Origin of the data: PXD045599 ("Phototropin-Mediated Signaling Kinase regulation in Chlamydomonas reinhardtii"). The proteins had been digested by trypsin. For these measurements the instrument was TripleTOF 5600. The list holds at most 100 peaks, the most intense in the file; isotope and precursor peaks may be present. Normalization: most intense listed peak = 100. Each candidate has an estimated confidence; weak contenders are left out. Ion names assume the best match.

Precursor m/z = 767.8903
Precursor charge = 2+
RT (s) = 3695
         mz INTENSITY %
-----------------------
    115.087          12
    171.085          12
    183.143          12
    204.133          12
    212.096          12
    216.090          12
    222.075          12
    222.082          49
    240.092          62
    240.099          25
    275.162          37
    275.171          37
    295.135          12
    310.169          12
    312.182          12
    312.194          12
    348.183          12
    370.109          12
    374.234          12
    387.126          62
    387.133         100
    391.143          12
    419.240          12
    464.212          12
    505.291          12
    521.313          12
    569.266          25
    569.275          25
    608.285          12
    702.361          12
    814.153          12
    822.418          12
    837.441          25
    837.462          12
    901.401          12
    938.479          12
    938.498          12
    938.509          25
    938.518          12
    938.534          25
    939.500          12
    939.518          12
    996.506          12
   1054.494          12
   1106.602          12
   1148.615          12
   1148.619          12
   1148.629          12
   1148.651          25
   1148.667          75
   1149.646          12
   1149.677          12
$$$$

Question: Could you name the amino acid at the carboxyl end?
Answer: K, that is, lysine.

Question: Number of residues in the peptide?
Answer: The peptide has 14 residues.

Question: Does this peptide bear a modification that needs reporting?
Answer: Yes. What should be reported: cyclisation to pyroglutamate on the N-terminus and oxidation on M3.

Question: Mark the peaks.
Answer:
m/z 204.13: y2
m/z 240.10: b2
m/z 275.17: y3
m/z 370.11: b3-17
m/z 374.23: y4
m/z 387.13: b3
m/z 464.21: int(SQTF)
m/z 521.31: y5
m/z 837.44: y8
m/z 938.50: y9
m/z 1148.63: y11

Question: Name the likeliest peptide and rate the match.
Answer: [-17.0265]-QQM[+15.9949]PITSQTFVAGK (prob. 0.99)